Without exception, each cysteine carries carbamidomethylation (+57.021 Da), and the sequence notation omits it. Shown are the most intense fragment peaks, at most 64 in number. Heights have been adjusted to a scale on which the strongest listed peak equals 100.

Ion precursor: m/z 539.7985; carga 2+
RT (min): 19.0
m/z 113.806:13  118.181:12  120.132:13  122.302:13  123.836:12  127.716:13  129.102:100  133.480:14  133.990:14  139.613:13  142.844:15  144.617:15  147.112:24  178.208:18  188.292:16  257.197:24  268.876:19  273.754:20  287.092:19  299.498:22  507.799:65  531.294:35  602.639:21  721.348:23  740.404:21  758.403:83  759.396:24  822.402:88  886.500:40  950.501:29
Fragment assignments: 147.11 -> y1, 721.35 -> y7, 822.40 -> y8, 950.50 -> y9, 257.20 -> b2, 129.10 -> y1-H2O, 758.40 -> y8-CH4SO, 886.50 -> y9-CH4SO, 507.80 -> prec-CH4SO^2, 531.29 -> prec-NH3^2
Call: KKTLEGM(+15.99)GAK
How sure: 0.90
Not ruled out: n/a
Modifications: oxidation on M7
Monoisotopic mass: 1077.5852 Da
Intensity explained: 61%
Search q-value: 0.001
Organism: Flavobacterium johnsoniae
Precursor neutral mass: 1077.582 Da

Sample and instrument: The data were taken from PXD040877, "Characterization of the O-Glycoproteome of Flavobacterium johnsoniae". Sample organism: Flavobacterium johnsoniae UW101. Experimental condition: strain: UW101; extract: SDS-PAGE gel bands, trypsin digest. The proteins had been digested by trypsin. Instrument of acquisition: Orbitrap Fusion Lumos.